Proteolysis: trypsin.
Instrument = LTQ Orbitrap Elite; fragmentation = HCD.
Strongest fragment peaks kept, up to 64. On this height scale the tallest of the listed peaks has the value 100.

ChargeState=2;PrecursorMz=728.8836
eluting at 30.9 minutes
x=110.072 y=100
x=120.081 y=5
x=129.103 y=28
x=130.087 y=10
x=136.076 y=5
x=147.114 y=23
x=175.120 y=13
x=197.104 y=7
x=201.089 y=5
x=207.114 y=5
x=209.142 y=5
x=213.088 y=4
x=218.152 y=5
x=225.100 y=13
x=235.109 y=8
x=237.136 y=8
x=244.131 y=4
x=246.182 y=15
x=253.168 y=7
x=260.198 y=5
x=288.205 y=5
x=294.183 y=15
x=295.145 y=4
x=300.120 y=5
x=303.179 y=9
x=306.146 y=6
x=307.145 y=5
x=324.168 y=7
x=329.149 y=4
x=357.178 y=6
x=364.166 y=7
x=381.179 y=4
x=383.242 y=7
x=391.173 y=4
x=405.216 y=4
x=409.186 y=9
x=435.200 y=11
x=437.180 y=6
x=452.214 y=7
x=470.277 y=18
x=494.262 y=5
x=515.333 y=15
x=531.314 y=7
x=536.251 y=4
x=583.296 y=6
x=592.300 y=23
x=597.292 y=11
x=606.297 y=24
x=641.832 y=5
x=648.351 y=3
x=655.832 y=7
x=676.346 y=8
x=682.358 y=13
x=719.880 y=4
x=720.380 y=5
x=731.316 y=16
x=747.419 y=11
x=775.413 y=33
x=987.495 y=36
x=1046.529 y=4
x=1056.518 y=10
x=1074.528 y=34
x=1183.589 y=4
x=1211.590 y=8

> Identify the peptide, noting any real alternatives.
LRENYVPDSHVK
Match confidence: 0.99

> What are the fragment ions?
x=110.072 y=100 immonium H
x=120.081 y=5 ?
x=129.103 y=28 y1-H2O+
x=130.087 y=10 y1-NH3+
x=136.076 y=5 immonium Y
x=147.114 y=23 y1+
x=175.120 y=13 ?
x=197.104 y=7 internal SH-CO
x=201.089 y=5 ?
x=207.114 y=5 ?
x=209.142 y=5 internal HV-CO
x=213.088 y=4 internal PD
x=218.152 y=5 ?
x=225.100 y=13 internal SH
x=235.109 y=8 ?
x=237.136 y=8 internal HV
x=244.131 y=4 ?
x=246.182 y=15 y2+
x=253.168 y=7 b2-NH3+
x=260.198 y=5 ?
x=288.205 y=5 ?
x=294.183 y=15 ?
x=295.145 y=4 ?
x=300.120 y=5 internal PDS
x=303.179 y=9 ?
x=306.146 y=6 ?
x=307.145 y=5 ?
x=324.168 y=7 internal SHV
x=329.149 y=4 ?
x=357.178 y=6 ?
x=364.166 y=7 ?
x=381.179 y=4 ?
x=383.242 y=7 y3+
x=391.173 y=4 ?
x=405.216 y=4 ?
x=409.186 y=9 ?
x=435.200 y=11 ?
x=437.180 y=6 internal PDSH
x=452.214 y=7 ?
x=470.277 y=18 y4+
x=494.262 y=5 ?
x=515.333 y=15 ?
x=531.314 y=7 ?
x=536.251 y=4 internal PDSHV
x=583.296 y=6 ?
x=592.300 y=23 ?
x=597.292 y=11 b10-H2O++
x=606.297 y=24 b10++
x=641.832 y=5 ?
x=648.351 y=3 a5+
x=655.832 y=7 b11++
x=676.346 y=8 b5+
x=682.358 y=13 y6+
x=719.880 y=4 parent-H2O++
x=720.380 y=5 parent-H2O++ iso1
x=731.316 y=16 ?
x=747.419 y=11 a6+
x=775.413 y=33 b6+
x=987.495 y=36 b8+
x=1046.529 y=4 a9+
x=1056.518 y=10 b9-H2O+
x=1074.528 y=34 b9+
x=1183.589 y=4 a10+
x=1211.590 y=8 b10+

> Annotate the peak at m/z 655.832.
m/z 655.832 is identified as b11++, representing the first 11 residues (LRENYVPDSHV), charge 2+.

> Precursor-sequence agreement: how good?
The calculated m/z is 728.8808, so the error is +3.9 ppm.

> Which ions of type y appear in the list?
y1, y2, y3, y4 and y6.